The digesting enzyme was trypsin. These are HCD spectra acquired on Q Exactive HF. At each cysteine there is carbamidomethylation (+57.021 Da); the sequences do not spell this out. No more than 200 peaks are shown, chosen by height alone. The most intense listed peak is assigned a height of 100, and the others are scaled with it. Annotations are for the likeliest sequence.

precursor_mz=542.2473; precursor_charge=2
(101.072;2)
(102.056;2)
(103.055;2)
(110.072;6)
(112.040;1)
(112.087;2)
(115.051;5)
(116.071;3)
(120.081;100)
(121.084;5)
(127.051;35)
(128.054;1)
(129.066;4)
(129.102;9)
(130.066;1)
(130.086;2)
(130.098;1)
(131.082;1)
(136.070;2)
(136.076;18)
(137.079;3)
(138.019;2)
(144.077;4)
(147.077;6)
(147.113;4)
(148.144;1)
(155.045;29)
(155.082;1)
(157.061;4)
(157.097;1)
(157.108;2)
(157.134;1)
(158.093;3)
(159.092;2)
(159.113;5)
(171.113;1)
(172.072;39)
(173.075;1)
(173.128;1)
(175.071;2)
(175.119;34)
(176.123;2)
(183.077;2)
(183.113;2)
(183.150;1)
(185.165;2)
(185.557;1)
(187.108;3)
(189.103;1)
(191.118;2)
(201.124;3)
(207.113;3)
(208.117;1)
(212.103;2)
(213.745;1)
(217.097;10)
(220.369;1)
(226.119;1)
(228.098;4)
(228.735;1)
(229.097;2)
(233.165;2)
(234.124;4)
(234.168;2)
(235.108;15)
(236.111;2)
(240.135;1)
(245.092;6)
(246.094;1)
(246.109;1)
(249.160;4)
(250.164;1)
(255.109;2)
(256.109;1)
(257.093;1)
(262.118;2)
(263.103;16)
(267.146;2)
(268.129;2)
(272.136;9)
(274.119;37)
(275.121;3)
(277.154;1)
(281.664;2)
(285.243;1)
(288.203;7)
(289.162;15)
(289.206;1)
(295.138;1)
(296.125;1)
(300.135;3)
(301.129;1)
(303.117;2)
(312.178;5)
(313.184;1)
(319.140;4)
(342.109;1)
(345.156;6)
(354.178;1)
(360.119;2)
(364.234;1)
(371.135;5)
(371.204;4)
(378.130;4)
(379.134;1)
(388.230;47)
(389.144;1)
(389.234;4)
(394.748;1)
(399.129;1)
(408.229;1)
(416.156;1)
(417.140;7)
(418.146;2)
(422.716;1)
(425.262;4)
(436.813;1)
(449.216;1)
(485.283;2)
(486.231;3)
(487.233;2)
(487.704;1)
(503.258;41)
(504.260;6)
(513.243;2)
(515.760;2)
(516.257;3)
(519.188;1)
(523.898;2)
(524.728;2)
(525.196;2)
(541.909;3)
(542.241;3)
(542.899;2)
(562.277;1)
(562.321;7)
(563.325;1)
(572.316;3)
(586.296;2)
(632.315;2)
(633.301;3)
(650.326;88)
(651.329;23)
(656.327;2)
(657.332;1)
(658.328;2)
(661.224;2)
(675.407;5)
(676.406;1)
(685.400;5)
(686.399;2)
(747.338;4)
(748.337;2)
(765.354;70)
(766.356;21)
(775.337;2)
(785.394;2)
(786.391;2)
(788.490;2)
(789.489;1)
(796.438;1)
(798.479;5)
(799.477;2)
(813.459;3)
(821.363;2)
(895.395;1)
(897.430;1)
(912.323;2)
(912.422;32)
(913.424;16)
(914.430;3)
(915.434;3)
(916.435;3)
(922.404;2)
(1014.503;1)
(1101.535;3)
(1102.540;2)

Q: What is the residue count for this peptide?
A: Length: 9 residues.

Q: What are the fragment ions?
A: y1 at 175.119; y2 at 289.162; y3 at 388.230; y4 at 503.258; y5 at 650.326; y6 at 765.354; y7 at 912.422; b2 at 172.072; b3 at 319.140; y1-H2O at 157.108; y1-NH3 at 158.093; y2-NH3 at 272.136; y3-NH3 at 371.204; y4-NH3 at 486.231; y5-H2O at 632.315; y5-NH3 at 633.301; y6-H2O at 747.338; y7-NH3 at 895.395; b2-NH3 at 155.045; b3-H2O at 301.129; b4-H2O at 416.156; b4-NH3 at 417.140; a2 at 144.077; internal NF-CO at 234.124; internal FD-CO at 235.108; internal NF at 262.118; internal FD at 263.103; internal DFD at 378.130; internal FDFD at 525.196; immonium R-NH3 at 112.087; immonium F at 120.081; immonium F M+1 at 121.084; b2 M+1 at 173.075; y1 M+1 at 176.123; internal FD-CO M+1 at 236.111; internal DFD M+1 at 379.134; y3 M+1 at 389.234; b4-NH3 M+1 at 418.146; y4-NH3 M+1 at 487.233; y4 M+1 at 504.260; y5 M+1 at 651.329; y6-H2O M+1 at 748.337; y6 M+1 at 766.356; y7 M+1 at 913.424; y7 M+2 at 914.430; y7 M+3 at 915.434

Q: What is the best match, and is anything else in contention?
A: GNFDFDVNR (confidence 99%)
Likely interfering peptide: IGVQLSPNVR, charge 2, m/z 541.82; its peaks: b2 at 171.113; y4 at 485.283; y5 at 572.316; y6 at 685.400; y7 at 813.459